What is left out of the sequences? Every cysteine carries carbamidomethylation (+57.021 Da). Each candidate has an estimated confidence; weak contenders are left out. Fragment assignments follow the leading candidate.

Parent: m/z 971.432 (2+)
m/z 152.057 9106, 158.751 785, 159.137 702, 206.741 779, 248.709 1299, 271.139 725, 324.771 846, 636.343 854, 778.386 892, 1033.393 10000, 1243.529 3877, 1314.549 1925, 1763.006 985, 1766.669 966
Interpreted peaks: 1033.393 y9+; 1243.529 y11+ +PI; 1314.549 y12+ +A; 271.139 b3+ +AAQ; 778.386 b8-H2O+
Potential peptides:
  AAQELDAPIPEGDDDEEK	60%

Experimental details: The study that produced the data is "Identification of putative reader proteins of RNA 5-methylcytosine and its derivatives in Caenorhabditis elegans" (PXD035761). Sampled organism(s): Caenorhabditis elegans. Sample conditions: material: whole worm lysate, RNA bait pulldown; time: gravid adult; medium: NGM plates with E. coli HB101. Digestion protease: trypsin. The instrument used was Q Exactive. Note that fragments of known charge are reported as if singly charged.